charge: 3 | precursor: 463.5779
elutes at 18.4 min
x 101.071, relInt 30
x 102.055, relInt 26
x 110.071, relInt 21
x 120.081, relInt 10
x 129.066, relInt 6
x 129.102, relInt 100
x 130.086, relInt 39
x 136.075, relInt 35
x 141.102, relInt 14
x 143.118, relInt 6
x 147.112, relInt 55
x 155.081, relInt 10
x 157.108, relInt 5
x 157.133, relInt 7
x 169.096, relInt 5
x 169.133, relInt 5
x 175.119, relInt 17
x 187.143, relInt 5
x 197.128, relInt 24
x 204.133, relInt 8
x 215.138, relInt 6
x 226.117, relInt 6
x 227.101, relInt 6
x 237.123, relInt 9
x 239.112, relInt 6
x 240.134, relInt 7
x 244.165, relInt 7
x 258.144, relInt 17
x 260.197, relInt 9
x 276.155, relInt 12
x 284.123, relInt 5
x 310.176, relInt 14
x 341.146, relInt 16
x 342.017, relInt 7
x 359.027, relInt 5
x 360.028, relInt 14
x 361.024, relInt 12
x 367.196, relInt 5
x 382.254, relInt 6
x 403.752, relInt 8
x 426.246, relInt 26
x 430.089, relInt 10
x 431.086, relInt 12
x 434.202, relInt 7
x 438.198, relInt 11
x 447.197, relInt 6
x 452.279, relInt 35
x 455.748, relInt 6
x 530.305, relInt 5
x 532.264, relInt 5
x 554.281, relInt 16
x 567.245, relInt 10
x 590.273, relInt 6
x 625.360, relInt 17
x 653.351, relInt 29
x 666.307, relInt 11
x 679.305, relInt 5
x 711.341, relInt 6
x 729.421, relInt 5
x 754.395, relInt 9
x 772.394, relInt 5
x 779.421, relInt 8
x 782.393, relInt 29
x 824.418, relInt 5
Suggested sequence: (cam)-AKTDHGAEIVYK
Confidence: 70%
Close rivals: AK(cam)TDHGAEIVYK (prob. 10%); AKTDH(cam)GAEIVYK (prob. 5%)
The peaks do not settle the modification site.
Organism: Homo sapiens; Neutral mass: 1387.712 Da
Fragment ions, assuming the first:
x 101.071, relInt 30, ann a1+
x 102.055, relInt 26, ann immonium E
x 110.071, relInt 21, ann immonium H
x 120.081, relInt 10, ann b2-H2O++
x 129.066, relInt 6, ann b1+
x 129.102, relInt 100, ann y1-H2O+
x 130.086, relInt 39, ann y1-NH3+
x 136.075, relInt 35, ann immonium Y
x 141.102, relInt 14, ann ?
x 143.118, relInt 6, ann ?
x 147.112, relInt 55, ann y1+
x 155.081, relInt 10, ann ?
x 157.108, relInt 5, ann ?
x 157.133, relInt 7, ann ?
x 169.096, relInt 5, ann ?
x 169.133, relInt 5, ann ?
x 175.119, relInt 17, ann ?
x 187.143, relInt 5, ann ?
x 197.128, relInt 24, ann ?
x 204.133, relInt 8, ann ?
x 215.138, relInt 6, ann ?
x 226.117, relInt 6, ann ?
x 227.101, relInt 6, ann ?
x 237.123, relInt 9, ann b4++
x 239.112, relInt 6, ann ?
x 240.134, relInt 7, ann b2-NH3+
x 244.165, relInt 7, ann ?
x 258.144, relInt 17, ann ?
x 260.197, relInt 9, ann ?
x 276.155, relInt 12, ann ?
x 284.123, relInt 5, ann ?
x 310.176, relInt 14, ann y2+
x 341.146, relInt 16, ann ?
x 342.017, relInt 7, ann ?
x 359.027, relInt 5, ann ?
x 360.028, relInt 14, ann ?
x 361.024, relInt 12, ann ?
x 367.196, relInt 5, ann ?
x 382.254, relInt 6, ann ?
x 403.752, relInt 8, ann ?
x 426.246, relInt 26, ann ?
x 430.089, relInt 10, ann ?
x 431.086, relInt 12, ann ?
x 434.202, relInt 7, ann b8++
x 438.198, relInt 11, ann ?
x 447.197, relInt 6, ann ?
x 452.279, relInt 35, ann ?
x 455.748, relInt 6, ann ?
x 530.305, relInt 5, ann ?
x 532.264, relInt 5, ann ?
x 554.281, relInt 16, ann ?
x 567.245, relInt 10, ann ?
x 590.273, relInt 6, ann ?
x 625.360, relInt 17, ann ?
x 653.351, relInt 29, ann ?
x 666.307, relInt 11, ann ?
x 679.305, relInt 5, ann ?
x 711.341, relInt 6, ann ?
x 729.421, relInt 5, ann ?
x 754.395, relInt 9, ann ?
x 772.394, relInt 5, ann ?
x 779.421, relInt 8, ann y7+
x 782.393, relInt 29, ann ?
x 824.418, relInt 5, ann ?

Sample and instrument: The sample was obtained from Homo sapiens. Sample details: material: frontal cortex; clinical group: normal. Protein cleavage by trypsin. The fragmentation method was HCD, and the measurements were made on Q Exactive HF.